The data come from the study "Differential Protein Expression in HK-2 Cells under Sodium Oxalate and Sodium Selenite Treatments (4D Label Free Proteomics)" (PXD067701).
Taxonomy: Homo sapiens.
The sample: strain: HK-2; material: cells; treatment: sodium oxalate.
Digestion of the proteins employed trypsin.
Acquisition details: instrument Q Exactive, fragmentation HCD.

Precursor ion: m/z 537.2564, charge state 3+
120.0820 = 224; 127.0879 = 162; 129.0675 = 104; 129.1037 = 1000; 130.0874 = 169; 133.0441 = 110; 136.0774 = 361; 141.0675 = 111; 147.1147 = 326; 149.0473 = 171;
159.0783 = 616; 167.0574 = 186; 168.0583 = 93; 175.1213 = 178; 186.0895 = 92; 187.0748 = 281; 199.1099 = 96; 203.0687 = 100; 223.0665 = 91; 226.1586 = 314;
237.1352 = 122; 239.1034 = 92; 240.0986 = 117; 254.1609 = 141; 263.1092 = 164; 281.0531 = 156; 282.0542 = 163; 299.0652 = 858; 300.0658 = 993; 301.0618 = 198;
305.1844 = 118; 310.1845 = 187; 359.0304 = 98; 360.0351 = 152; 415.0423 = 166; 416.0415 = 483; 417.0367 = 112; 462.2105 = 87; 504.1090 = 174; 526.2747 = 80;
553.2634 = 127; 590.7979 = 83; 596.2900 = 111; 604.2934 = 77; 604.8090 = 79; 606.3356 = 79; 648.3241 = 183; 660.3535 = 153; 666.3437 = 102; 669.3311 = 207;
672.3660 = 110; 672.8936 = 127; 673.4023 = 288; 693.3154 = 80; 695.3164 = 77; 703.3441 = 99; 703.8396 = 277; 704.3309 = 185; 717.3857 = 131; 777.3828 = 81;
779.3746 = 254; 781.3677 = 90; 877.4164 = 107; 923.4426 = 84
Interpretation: DAQDEKEQLNEYK
Match confidence: firm, 99%
Molecular formula: C67H104N18O28
Calculated mass: 1608.7267 Da
Share of listed intensity explained: 28%
From protein: Plectin (PLEC, Q15149)
Position in protein: 903-915
Precursor neutral mass: 1608.747 Da
Stretches of unproven order: D1-A2, Q3-D4, E7-Q8, N10-Y12
Explained peaks: 147.11 -> y1 +K; 553.26 -> y4 +NEY; 666.34 -> y5 +L; 923.44 -> y7 +EQ; 526.27 -> y8^2 +K; 590.80 -> y9^2 +E; 187.07 -> b2 +DA; 129.10 -> y1-18; 130.09 -> y1-17; 648.32 -> y5-18; 777.38 -> y6-17; 703.34 -> y11-18^2; 159.08 -> a2; 136.08 -> Imm-Y